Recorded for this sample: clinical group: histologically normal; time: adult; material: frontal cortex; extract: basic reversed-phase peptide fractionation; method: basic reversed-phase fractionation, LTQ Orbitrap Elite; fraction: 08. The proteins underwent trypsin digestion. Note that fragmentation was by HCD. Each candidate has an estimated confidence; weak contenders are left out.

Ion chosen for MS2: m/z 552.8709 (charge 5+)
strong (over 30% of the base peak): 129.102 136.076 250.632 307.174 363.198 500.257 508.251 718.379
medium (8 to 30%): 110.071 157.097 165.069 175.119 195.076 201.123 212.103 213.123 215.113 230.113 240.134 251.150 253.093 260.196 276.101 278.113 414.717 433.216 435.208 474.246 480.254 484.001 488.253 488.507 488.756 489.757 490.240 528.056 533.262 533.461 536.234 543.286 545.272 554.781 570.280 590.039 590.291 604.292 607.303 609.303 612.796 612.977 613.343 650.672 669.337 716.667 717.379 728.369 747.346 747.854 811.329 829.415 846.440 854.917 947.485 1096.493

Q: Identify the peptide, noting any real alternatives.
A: M[+15.9949]QKYEDIKSKEEQELHDIHSTR
Assignment confidence: almost certain

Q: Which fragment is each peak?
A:
- 508.251: int(QELH)
- 363.198: y3
- 307.174: y5++
- 250.632: y4++
- 500.257: y4
- 136.076: immonium Y
- 433.216: y7++
- 811.329: b6
- 728.369: y6
- 612.977: y15+++
- 110.071: immonium H
- 175.119: y1
- 489.757: y8++
- 716.667: b17+++
- 276.101: b2
- 212.103: b2-CH4SO
- 536.234: int(KYED)
- 613.343: y5
- 747.854: y12++ M+1
- 854.917: y14++
- 747.346: y12++
- 650.672: y16+++
- 609.303: y10-H2O++
- 545.272: y9-H2O++

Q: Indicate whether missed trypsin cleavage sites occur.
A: The peptide has 3, after K3, K8 and K10.

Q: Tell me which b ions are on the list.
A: b2, b6 and b17.